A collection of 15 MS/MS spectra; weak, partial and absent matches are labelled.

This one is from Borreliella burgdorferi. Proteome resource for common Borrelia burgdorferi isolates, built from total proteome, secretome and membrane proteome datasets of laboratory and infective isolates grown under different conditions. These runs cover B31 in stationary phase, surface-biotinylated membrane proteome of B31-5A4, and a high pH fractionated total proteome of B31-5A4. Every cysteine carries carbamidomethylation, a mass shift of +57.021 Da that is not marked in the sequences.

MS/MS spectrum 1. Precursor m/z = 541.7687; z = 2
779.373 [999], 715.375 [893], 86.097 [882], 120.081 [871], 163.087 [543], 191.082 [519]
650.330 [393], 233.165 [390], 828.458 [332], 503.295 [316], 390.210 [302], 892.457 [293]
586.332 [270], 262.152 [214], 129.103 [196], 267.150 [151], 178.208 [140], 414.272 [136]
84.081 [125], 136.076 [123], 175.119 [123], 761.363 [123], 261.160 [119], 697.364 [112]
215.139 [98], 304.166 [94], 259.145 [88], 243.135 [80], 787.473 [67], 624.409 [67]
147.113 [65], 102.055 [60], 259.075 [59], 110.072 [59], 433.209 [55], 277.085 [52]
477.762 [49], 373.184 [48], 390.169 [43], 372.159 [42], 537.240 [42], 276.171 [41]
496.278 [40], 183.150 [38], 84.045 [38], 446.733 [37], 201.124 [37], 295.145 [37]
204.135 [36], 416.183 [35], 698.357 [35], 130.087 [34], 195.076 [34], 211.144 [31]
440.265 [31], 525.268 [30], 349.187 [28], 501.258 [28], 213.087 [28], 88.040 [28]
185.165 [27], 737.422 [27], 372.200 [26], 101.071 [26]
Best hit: [Acetyl]-FIEM[Oxidation]IQSR with an M+1 precursor - 90%
Modified residues: acetylation on the N-terminus and oxidation on M4 | Backbone bonds with an ion: 7 of 7
Peak identities:
- 779.373: y6
- 715.375: y6-CH4SO
- 86.097: immonium L/I
- 120.081: immonium F
- 650.330: y5
- 828.458: y7-CH4SO
- 503.295: y4
- 390.210: y3
- 892.457: y7
- 586.332: y5-CH4SO
- 262.152: y2
- 175.119: y1
- 761.363: y6-H2O
- 215.139: IE-CO internal
- 243.135: IE internal
- 102.055: immonium E
- 259.075: EM[Oxidation]-H2O internal
- 277.085: EM[Oxidation] internal
- 373.184: y3-NH3
- 390.169: IEM[Oxidation] internal
- 372.159: IEM[Oxidation]-H2O internal
- 84.045: immonium E-H2O
- 446.733: y7 2+
- 372.200: y3-H2O
- 101.071: immonium Q

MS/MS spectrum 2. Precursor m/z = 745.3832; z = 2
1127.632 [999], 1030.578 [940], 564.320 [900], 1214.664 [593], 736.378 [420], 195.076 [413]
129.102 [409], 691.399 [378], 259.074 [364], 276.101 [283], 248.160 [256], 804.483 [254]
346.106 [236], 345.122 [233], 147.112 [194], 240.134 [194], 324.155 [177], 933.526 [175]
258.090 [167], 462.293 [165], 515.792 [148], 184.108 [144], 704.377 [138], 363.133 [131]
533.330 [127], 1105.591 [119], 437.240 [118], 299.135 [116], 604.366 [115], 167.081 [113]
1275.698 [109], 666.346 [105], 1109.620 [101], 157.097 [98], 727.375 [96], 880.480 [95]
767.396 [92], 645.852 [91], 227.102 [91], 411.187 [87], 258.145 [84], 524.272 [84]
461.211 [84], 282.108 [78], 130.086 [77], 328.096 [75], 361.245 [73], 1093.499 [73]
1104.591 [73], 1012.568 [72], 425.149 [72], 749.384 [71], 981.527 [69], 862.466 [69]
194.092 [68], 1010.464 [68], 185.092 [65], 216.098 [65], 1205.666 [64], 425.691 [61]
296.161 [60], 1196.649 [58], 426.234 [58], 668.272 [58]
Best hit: QM[Oxidation]SPPEISAATLTK - 99%
Modified residues: oxidation on M2 | Backbone bonds with an ion: 12 of 13
Peak identities:
- 1127.632: y11
- 1030.578: y10
- 564.320: y11 2+
- 1214.664: y12
- 736.378: parent-H2O 2+
- 129.102: y1-H2O
- 691.399: y7
- 259.074: b2-NH3
- 276.101: b2
- 248.160: y2
- 804.483: y8
- 346.106: b3-NH3
- 345.122: b3-H2O
- 147.112: y1
- 324.155: PPE internal
- 933.526: y9
- 258.090: b2-H2O
- 462.293: y4
- 515.792: y10 2+
- 363.133: b3
- 533.330: y5
- 437.240: PPEI internal
- 299.135: b3-CH4SO
- 604.366: y6
- 167.081: SP-H2O internal
- 1109.620: y11-H2O
- 157.097: SP-CO internal
- 227.102: PE internal
- 411.187: SPPE internal
- 524.272: PPEIS internal
- 130.086: y1-NH3
- 361.245: y3
- 1012.568: y10-H2O
- 1010.464: b10-H2O
- 185.092: SP internal
- 1196.649: y12-H2O
- 668.272: b6-H2O

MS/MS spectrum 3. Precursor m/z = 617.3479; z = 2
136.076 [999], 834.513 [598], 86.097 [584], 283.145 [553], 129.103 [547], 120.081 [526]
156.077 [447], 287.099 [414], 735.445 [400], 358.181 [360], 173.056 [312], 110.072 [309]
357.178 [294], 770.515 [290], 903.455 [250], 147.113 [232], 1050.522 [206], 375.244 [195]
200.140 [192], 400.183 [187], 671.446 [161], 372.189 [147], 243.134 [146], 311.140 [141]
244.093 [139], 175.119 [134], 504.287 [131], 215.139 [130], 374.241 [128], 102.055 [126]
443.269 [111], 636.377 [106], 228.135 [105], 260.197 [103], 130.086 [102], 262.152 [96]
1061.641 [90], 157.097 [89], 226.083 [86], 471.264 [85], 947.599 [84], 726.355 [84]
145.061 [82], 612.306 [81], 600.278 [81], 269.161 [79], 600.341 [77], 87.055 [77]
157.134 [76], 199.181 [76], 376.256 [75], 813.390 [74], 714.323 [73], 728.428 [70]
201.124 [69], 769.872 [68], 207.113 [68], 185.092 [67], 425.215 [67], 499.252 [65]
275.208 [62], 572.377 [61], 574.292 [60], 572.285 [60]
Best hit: [Acetyl]-EN[Deamidated]IVVM[Oxidation]LTKK - 75%; [Acetyl]-ENIVVM[Oxidation]LTKK with an M+1 precursor - 15%
The extra dalton could be deamidation or an isotope peak.
Peak identities, assuming the first:
- 834.513: y7
- 86.097: immonium L/I
- 129.103: y1-H2O
- 735.445: y6
- 770.515: y7-CH4SO
- 147.113: y1
- 671.446: y6-CH4SO
- 102.055: immonium E
- 636.377: y5
- 130.086: y1-NH3
- 947.599: y8
- 376.256: y3
- 275.208: y2
- 572.377: y5-CH4SO

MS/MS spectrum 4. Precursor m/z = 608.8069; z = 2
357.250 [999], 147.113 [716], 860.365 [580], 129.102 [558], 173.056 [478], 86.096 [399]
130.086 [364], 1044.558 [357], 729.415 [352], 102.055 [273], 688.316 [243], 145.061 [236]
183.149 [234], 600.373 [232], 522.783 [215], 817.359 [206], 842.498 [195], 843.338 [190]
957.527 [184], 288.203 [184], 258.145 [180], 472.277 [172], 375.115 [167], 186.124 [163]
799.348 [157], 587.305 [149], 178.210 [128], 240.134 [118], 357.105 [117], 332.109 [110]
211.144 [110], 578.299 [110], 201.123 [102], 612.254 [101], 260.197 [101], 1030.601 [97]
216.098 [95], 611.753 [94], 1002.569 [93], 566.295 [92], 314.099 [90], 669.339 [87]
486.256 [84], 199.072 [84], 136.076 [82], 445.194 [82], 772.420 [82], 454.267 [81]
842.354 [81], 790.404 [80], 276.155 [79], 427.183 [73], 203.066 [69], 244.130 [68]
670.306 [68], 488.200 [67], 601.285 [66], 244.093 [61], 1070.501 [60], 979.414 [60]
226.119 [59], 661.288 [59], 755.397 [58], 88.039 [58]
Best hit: [Acetyl]-ESDLEKDPIK with an M+1 precursor - 99%
Modified residues: acetylation on the N-terminus | Backbone bonds with an ion: 9 of 9
Peak identities:
- 357.250: y3
- 147.113: y1
- 129.102: y1-H2O
- 86.096: immonium L/I
- 130.086: y1-NH3
- 1044.558: y9
- 729.415: y6
- 102.055: immonium E
- 600.373: y5
- 522.783: y9 2+
- 842.498: y7
- 957.527: y8
- 472.277: y4
- 260.197: y2
- 486.256: DLEK internal
- 445.194: SDLE internal
- 454.267: y4-H2O
- 88.039: immonium D

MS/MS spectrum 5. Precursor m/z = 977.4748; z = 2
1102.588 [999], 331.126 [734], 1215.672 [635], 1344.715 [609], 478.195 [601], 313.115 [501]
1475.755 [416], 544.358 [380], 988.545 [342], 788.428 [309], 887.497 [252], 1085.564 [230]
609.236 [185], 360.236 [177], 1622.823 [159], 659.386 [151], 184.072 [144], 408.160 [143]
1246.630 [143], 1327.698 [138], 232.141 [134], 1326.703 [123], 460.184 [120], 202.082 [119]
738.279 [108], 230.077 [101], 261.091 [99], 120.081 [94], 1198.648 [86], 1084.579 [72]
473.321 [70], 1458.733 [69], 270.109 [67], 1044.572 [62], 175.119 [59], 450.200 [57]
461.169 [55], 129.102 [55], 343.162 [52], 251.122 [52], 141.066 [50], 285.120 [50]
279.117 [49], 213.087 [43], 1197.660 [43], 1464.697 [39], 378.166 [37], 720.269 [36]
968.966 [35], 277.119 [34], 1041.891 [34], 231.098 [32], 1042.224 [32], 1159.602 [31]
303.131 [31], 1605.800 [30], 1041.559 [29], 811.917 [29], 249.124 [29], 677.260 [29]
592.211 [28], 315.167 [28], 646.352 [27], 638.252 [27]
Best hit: [Acetyl]-GTEFMEINTVEDAIKGR with an M+2 precursor - 99%
Modified residues: acetylation on the N-terminus | Backbone bonds with an ion: 14 of 16
Peak identities:
- 1102.588: y10
- 1215.672: y11
- 1344.715: y12
- 1475.755: y13
- 544.358: y5
- 988.545: y9
- 788.428: y7
- 887.497: y8
- 1085.564: y10-NH3
- 360.236: y3
- 1622.823: y14
- 659.386: y6
- 408.160: EFM internal
- 1327.698: y12-NH3
- 232.141: y2
- 1326.703: y12-H2O
- 261.091: ME internal
- 120.081: immonium F
- 1198.648: y11-NH3
- 1084.579: y10-H2O
- 473.321: y4
- 1458.733: y13-NH3
- 175.119: y1
- 251.122: FM-CO internal
- 279.117: FM internal
- 213.087: TE-H2O internal
- 1197.660: y11-H2O
- 378.166: TEF internal
- 277.119: EF internal
- 231.098: TE internal
- 1605.800: y14-NH3
- 811.917: y14 2+
- 249.124: EF-CO internal
- 315.167: NTV internal

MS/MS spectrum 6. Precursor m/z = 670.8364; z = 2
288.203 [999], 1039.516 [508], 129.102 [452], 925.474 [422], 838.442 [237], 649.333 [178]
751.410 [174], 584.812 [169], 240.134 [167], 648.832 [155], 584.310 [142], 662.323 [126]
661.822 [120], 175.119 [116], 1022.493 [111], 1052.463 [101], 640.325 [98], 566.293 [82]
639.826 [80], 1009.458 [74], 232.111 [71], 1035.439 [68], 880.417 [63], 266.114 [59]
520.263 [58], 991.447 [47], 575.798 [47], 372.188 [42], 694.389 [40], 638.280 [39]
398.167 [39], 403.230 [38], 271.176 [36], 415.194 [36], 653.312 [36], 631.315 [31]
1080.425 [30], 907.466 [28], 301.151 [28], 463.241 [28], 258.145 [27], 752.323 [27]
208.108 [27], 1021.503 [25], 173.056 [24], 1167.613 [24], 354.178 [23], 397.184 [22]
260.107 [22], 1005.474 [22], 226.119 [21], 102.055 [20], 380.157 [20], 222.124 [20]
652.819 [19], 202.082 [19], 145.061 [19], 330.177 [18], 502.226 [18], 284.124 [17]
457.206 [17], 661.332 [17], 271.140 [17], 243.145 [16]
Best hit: unassigned

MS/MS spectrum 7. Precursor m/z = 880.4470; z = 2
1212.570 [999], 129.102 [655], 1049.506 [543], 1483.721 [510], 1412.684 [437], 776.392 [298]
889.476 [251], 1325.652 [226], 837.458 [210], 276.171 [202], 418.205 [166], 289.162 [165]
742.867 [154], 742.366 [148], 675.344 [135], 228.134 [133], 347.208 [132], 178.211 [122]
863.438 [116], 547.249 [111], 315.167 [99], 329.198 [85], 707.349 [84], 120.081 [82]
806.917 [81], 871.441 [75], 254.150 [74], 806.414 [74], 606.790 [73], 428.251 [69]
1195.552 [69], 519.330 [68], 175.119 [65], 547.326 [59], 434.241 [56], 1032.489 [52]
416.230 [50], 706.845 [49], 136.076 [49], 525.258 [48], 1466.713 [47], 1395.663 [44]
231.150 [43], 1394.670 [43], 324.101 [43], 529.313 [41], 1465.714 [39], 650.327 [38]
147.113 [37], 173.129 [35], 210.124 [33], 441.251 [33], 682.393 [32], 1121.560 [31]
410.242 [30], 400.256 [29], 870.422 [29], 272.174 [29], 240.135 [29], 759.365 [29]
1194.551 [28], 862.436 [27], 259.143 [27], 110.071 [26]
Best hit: FKASIYCLTKEEGGR with an M+1 precursor - 99%
Modified residues: only the fixed ones | Backbone bonds with an ion: 13 of 14
Peak identities:
- 1212.570: y10
- 1049.506: y9
- 1483.721: y13
- 1412.684: y12
- 776.392: y7
- 889.476: y8
- 1325.652: y11
- 276.171: b2
- 418.205: y4
- 289.162: y3
- 742.867: y13 2+ iso1
- 742.366: y13 2+
- 675.344: y6
- 347.208: b3
- 547.249: y5
- 329.198: b3-H2O
- 707.349: y12 2+ iso1
- 120.081: immonium F
- 806.917: y14 2+ iso1
- 871.441: parent-NH3 2+
- 806.414: y14 2+
- 606.790: y10 2+
- 1195.552: y10-NH3
- 519.330: a5
- 175.119: y1
- 547.326: b5
- 434.241: b4
- 1032.489: y9-NH3
- 416.230: b4-H2O
- 706.845: y12 2+
- 136.076: immonium Y
- 525.258: y9 2+
- 1466.713: y13-H2O iso1
- 1395.663: y12-NH3
- 1394.670: y12-H2O
- 324.101: YC internal
- 529.313: b5-H2O
- 1465.714: y13-H2O
- 400.256: KASI internal
- 870.422: b7
- 759.365: y7-NH3
- 1194.551: y10-H2O
- 259.143: b2-NH3

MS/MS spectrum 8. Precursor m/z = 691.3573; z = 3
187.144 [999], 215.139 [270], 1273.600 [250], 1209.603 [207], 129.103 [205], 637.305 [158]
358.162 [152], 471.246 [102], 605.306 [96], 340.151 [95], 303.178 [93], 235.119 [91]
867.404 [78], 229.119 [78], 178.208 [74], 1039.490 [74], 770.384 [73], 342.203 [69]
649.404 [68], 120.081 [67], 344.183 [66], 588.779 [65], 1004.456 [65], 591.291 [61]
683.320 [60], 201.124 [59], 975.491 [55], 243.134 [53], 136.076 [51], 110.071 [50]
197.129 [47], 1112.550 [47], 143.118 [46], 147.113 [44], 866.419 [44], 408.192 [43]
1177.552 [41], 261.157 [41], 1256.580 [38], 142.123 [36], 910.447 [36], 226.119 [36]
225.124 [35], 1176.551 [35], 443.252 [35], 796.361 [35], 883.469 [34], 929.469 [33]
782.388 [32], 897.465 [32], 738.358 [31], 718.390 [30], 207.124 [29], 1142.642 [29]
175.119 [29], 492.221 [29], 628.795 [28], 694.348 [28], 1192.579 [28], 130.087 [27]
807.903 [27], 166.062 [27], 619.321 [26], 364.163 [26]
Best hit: TIELDLLPHEQVFQM[Oxidation]NK with an M+1 precursor - 99%
Modified residues: oxidation on M15 | Backbone bonds with an ion: 12 of 16
Peak identities:
- 187.144: a2
- 215.139: b2
- 1273.600: y10
- 1209.603: y10-CH4SO
- 129.103: y1-H2O
- 637.305: y10 2+
- 358.162: ELD internal
- 471.246: IELD internal
- 605.306: y10-CH4SO 2+
- 340.151: ELD-H2O internal
- 235.119: PH internal
- 229.119: LD internal
- 1039.490: y8
- 342.203: LDL internal
- 120.081: immonium F
- 344.183: b3
- 588.779: y9 2+
- 591.291: PHEQV internal
- 683.320: y5
- 201.124: LD-CO internal
- 975.491: y8-CH4SO
- 243.134: IE internal
- 110.071: immonium H
- 197.129: b2-H2O
- 1112.550: y9-CH4SO
- 147.113: y1
- 408.192: y3
- 1177.552: y9 iso1
- 261.157: y2
- 1256.580: y10-NH3
- 910.447: y7
- 225.124: IE-H2O internal
- 1176.551: y9
- 782.388: y6
- 738.358: PHEQVF internal
- 718.390: y6-CH4SO
- 207.124: PH-CO internal
- 492.221: PHEQ internal
- 628.795: y10-NH3 2+
- 130.087: y1-NH3
- 807.903: y13 2+
- 619.321: y5-CH4SO
- 364.163: PHE internal

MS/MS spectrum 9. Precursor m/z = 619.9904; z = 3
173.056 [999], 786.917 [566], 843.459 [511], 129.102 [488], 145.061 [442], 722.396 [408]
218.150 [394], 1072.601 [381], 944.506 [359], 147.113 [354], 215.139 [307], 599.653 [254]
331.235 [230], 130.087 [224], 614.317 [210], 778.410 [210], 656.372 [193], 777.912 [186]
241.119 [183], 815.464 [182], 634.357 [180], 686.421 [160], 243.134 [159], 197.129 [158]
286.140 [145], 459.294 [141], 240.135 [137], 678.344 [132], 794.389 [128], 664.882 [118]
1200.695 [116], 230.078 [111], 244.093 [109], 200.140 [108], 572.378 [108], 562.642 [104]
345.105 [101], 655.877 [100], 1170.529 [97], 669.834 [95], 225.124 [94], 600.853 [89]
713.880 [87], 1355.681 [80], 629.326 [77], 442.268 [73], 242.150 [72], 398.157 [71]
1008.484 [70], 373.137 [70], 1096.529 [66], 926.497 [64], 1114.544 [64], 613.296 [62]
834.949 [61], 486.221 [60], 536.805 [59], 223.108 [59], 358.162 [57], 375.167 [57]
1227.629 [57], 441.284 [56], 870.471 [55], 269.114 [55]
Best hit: [Acetyl]-ELEDQKKEENIQIAK with an M+1 precursor - 99%
Modified residues: acetylation on the N-terminus | Backbone bonds with an ion: 14 of 14
Peak identities:
- 786.917: y13 2+
- 843.459: y14 2+
- 129.102: y1-H2O
- 722.396: y12 2+
- 218.150: y2
- 1072.601: y9
- 944.506: y8
- 147.113: y1
- 215.139: LE-CO internal
- 331.235: y3
- 130.087: y1-NH3
- 778.410: y13-NH3 2+
- 656.372: y11-NH3 2+
- 777.912: y13-H2O 2+
- 815.464: y7
- 686.421: y6
- 243.134: LE internal
- 459.294: y4
- 664.882: y11 2+
- 1200.695: y10
- 244.093: DQ internal
- 200.140: y2-H2O
- 572.378: y5
- 562.642: y14 3+
- 655.877: y11-H2O 2+
- 225.124: LE-H2O internal
- 600.853: y10 2+
- 713.880: y12-NH3 2+
- 442.268: y4-NH3
- 242.150: IQ internal
- 373.137: EDQ internal
- 926.497: y8-H2O
- 834.949: y14-NH3 2+
- 486.221: LEDQ internal
- 536.805: y9 2+
- 358.162: LED internal
- 441.284: y4-H2O

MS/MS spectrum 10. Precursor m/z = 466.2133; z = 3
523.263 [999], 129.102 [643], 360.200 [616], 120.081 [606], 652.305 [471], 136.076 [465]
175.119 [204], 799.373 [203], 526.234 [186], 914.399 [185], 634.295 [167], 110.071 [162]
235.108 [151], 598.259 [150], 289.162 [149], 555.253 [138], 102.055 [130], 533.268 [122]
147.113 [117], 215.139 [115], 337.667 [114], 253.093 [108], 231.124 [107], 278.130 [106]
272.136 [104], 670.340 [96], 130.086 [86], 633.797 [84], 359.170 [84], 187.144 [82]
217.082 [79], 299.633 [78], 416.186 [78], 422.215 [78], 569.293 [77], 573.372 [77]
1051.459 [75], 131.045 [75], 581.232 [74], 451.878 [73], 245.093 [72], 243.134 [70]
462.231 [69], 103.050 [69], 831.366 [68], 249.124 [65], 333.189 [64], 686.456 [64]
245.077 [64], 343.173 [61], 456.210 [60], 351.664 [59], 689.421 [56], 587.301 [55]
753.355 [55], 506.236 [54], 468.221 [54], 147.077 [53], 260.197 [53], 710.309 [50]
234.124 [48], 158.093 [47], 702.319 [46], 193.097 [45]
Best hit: [Acetyl]-SSKHDFEYANR with an M+1 precursor - 90%
Modified residues: acetylation on the N-terminus | Backbone bonds with an ion: 10 of 10
Peak identities:
- 523.263: y4
- 360.200: y3
- 120.081: immonium F
- 652.305: y5
- 136.076: immonium Y
- 175.119: y1
- 799.373: y6
- 526.234: y8 2+
- 914.399: y7
- 634.295: y5-H2O
- 110.071: immonium H
- 235.108: YA internal
- 289.162: y2
- 102.055: a1
- 253.093: HD internal
- 272.136: y2-NH3
- 633.797: y10 2+
- 217.082: b2
- 1051.459: y8
- 343.173: y3-NH3
- 506.236: y4-NH3
- 468.221: SKHD internal
- 158.093: y1-NH3

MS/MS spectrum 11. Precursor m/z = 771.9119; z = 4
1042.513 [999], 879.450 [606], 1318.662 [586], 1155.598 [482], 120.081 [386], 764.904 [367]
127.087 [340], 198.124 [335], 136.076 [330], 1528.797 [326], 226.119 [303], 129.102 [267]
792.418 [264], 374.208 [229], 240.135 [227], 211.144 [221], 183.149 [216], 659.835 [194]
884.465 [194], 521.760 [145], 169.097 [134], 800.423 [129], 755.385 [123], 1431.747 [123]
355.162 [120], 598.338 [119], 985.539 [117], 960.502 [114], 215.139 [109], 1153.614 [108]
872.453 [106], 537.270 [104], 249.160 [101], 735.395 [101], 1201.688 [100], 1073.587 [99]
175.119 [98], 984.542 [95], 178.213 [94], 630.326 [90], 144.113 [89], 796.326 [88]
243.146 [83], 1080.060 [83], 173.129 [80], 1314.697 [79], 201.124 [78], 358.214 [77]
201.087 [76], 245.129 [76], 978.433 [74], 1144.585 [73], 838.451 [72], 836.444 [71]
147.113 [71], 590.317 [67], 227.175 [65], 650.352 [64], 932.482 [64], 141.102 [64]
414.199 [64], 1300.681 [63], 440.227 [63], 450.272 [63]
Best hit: unidentified

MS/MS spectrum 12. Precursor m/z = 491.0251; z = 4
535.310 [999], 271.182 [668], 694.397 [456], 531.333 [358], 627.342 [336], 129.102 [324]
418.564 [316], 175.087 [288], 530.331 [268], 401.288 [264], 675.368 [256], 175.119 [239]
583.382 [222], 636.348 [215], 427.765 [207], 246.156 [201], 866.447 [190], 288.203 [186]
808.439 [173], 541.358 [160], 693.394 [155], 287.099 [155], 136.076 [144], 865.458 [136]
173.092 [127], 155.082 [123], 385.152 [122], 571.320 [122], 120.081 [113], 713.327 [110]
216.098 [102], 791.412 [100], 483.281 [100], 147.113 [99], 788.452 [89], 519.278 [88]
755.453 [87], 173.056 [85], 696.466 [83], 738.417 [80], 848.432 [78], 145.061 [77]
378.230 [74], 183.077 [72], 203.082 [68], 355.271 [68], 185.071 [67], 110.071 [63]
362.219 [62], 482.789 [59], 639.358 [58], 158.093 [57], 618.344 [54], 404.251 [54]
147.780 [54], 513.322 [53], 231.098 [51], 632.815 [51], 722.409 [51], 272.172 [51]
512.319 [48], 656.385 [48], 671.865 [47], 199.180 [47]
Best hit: no reliable match

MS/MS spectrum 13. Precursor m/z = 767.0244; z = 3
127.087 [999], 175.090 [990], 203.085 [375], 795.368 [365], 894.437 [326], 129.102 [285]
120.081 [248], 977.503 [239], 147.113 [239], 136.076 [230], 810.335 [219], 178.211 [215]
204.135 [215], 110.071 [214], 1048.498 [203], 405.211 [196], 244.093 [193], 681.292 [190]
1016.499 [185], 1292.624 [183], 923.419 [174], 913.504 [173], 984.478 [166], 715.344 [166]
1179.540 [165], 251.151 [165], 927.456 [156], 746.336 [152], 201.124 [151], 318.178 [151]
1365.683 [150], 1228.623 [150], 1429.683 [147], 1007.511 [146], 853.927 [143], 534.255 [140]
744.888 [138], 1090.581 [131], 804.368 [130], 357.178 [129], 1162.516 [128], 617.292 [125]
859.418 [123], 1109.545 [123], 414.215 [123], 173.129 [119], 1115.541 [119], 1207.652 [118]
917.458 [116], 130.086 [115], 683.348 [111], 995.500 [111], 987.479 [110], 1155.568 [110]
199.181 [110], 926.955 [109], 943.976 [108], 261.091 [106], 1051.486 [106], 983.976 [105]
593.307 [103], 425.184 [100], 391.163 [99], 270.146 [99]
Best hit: AMENFYLHLQQLEM[Oxidation]ESNGK with an M+1 precursor - 99%
Modified residues: oxidation on M14 | Backbone bonds with an ion: 15 of 18
Peak identities:
- 175.090: a2
- 203.085: b2
- 129.102: y1-H2O
- 120.081: immonium F
- 147.113: y1
- 136.076: immonium Y
- 810.335: y7
- 204.135: y2
- 110.071: immonium H
- 1048.498: y17 2+
- 405.211: y4
- 244.093: EN internal
- 681.292: y6
- 1016.499: y17-CH4SO 2+
- 1292.624: y11
- 923.419: y8
- 984.478: y16 2+ iso1
- 715.344: y12 2+
- 1179.540: y10
- 251.151: LH internal
- 927.456: y15 2+ iso1
- 746.336: y7-CH4SO
- 318.178: y3
- 1365.683: y12-CH4SO
- 1228.623: y11-CH4SO
- 1429.683: y12
- 534.255: y5
- 1162.516: y10-NH3
- 617.292: y6-CH4SO
- 859.418: y8-CH4SO
- 414.215: YLH internal
- 1115.541: y10-CH4SO
- 130.086: y1-NH3
- 683.348: y12-CH4SO 2+
- 987.479: y9-CH4SO
- 926.955: y15 2+
- 261.091: ME internal
- 1051.486: y9
- 983.976: y16 2+
- 425.184: NFY internal
- 391.163: ENF internal

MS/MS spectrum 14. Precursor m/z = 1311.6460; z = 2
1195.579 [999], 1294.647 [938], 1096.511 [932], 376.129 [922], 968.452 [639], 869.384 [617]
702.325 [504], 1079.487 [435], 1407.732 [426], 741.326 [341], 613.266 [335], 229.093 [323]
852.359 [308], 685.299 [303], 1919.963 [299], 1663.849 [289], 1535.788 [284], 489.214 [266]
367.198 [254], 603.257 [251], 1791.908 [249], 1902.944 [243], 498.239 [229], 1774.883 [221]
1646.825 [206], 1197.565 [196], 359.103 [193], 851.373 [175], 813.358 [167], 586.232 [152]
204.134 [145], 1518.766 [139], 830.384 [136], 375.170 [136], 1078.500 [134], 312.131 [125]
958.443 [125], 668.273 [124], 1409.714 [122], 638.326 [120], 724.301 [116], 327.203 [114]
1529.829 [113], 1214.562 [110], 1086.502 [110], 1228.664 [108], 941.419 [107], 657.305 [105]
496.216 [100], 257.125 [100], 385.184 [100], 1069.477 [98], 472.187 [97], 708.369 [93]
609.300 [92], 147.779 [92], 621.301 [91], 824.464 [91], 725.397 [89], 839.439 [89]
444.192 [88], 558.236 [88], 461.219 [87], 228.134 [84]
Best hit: NNM[Oxidation]INVQQQQIVVQVQQDMYGK with an M+1 precursor - 99%
Modified residues: oxidation on M3 | Backbone bonds with an ion: 19 of 21
Peak identities:
- 1195.579: y10
- 1294.647: y11
- 1096.511: y9
- 376.129: b3
- 968.452: y8
- 869.384: y7
- 702.325: b6
- 1079.487: y9-NH3
- 1407.732: y12
- 741.326: y6
- 613.266: y5
- 229.093: b2
- 852.359: y7-NH3
- 685.299: b6-NH3
- 1919.963: y16
- 1663.849: y14
- 1535.788: y13
- 489.214: b4
- 367.198: y3
- 603.257: b5
- 1791.908: y15
- 1902.944: y16-NH3
- 498.239: y4
- 1774.883: y15-NH3
- 1646.825: y14-NH3
- 359.103: b3-NH3
- 851.373: y7-H2O
- 813.358: b7-NH3
- 586.232: b5-NH3
- 204.134: y2
- 1518.766: y13-NH3
- 830.384: b7
- 375.170: NM[Oxidation]I internal
- 1078.500: y9-H2O
- 312.131: b3-CH4SO
- 958.443: b8
- 638.326: b6-CH4SO
- 724.301: y6-NH3
- 327.203: INV internal
- 1214.562: b10
- 1086.502: b9
- 941.419: b8-NH3
- 257.125: QQ internal
- 385.184: QQQ internal
- 1069.477: b9-NH3
- 472.187: b4-NH3
- 461.219: a4
- 228.134: IN internal

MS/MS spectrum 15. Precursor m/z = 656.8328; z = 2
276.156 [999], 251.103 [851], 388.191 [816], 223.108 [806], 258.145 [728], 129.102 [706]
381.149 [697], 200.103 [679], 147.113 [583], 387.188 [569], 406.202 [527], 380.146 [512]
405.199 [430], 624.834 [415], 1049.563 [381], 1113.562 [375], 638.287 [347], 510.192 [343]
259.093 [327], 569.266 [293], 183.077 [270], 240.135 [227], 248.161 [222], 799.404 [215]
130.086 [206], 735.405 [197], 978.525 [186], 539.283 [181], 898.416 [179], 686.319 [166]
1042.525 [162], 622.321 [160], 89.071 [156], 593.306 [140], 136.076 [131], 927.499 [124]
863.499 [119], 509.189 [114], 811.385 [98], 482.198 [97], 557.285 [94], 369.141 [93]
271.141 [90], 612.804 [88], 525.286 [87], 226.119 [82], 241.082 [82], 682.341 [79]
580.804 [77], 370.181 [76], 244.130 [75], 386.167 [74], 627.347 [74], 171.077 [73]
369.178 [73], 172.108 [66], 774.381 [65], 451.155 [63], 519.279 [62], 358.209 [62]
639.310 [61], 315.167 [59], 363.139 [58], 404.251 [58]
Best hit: AQADKLM[Oxidation]YQTK - 99%
Modified residues: oxidation on M7 | Backbone bonds with an ion: 8 of 10
Peak identities:
- 129.102: y1-H2O
- 200.103: b2
- 147.113: y1
- 624.834: parent-CH4SO 2+
- 1049.563: y9-CH4SO
- 1113.562: y9
- 183.077: b2-NH3
- 248.161: y2
- 799.404: y6
- 130.086: y1-NH3
- 735.405: y6-CH4SO
- 978.525: y8-CH4SO
- 539.283: y4
- 686.319: y5
- 1042.525: y8
- 622.321: y5-CH4SO
- 136.076: immonium Y
- 927.499: y7
- 863.499: y7-CH4SO
- 557.285: y9 2+
- 369.141: b4-NH3
- 271.141: b3
- 612.804: y10-NH3 2+
- 525.286: y9-CH4SO 2+
- 386.167: b4
- 627.347: b6
- 172.108: a2
- 774.381: b7
- 358.209: y3-H2O
- 315.167: ADK internal